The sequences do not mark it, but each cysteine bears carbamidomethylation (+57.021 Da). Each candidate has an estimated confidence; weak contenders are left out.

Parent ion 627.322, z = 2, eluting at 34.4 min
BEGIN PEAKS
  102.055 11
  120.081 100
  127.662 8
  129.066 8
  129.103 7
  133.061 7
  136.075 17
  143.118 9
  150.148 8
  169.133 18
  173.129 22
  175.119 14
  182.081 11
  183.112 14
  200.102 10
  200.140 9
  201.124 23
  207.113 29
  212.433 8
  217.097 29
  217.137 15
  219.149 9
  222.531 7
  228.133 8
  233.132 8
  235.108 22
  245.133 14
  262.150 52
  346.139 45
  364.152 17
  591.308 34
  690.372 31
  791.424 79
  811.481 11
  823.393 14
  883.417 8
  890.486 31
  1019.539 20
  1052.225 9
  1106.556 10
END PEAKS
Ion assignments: y1 175.119; y2 262.150; y5 591.308; y6 690.372; y7 791.424; y8 890.486; y9 1019.539; y10 1106.556; b2 235.108; b3 364.152; b2-H2O 217.097; b3-H2O 346.139; a2 207.113; int VT-CO 173.129; int VT-H2O 183.112; int VT 201.124; immonium E 102.055; immonium F 120.081
Peptide candidates:
1. FSEVTVTLDSR (99%)
Modified residues: none; Cleavages seen: 8 of 10; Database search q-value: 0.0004; Observed mass: 1252.629 Da

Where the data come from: Proteins were cut into peptides with trypsin. Instrument: Q Exactive HF, HCD.